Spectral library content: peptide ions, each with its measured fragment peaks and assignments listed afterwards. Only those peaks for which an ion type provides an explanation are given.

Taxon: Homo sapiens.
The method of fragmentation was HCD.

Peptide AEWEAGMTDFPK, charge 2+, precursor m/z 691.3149
```text
120.082|34% <imm. F>
129.067|7% <int. AG>
129.103|59% <y1-H2O>
130.087|19% <y1-NH3>
147.114|31% <y1>
159.093|100% <imm. W>
173.093|20% <a2>
201.088|24% <b2>
226.156|9% <y2-H2O>
244.167|37% <y2>
288.136|17% <int. EW-CO>
298.120|7% <int. EW-H2O>
316.131|32% <int. EW>
387.168|23% <b3>
391.236|19% <y3>
506.263|7% <y4>
516.209|9% <b4>
582.760|7% <y10-NH3^2>
607.312|13% <y5>
738.347|10% <y6>
795.375|60% <y7>
866.412|84% <y8>
977.439|10% <y9-H2O>
995.458|38% <y9>
1181.533|22% <y10>
```
Confidence in the match: almost certain

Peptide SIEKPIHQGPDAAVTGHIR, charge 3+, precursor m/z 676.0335
```text
101.071|11% <imm. Q>
110.072|44% <imm. H>
173.128|100% <a2>
175.119|34% <y1>
201.123|34% <b2>
240.134|31% <int. EK-H2O>
258.144|7% <int. EK>
583.326|35% <y5>
601.812|8% <b11^2>
602.315|8% <y12-H2O^2>
679.848|11% <y13^2>
682.393|8% <y6>
753.431|33% <y7>
776.392|6% <y15-NH3^2>
784.912|30% <y15^2>
805.458|9% <b7>
824.467|26% <y8>
848.960|7% <y16^2>
849.458|10% <y16^2 M+1>
904.984|8% <y17-NH3^2>
939.504|7% <y9>
1036.549|9% <y10>
1093.565|48% <y11>
```
Confidence in the match: almost certain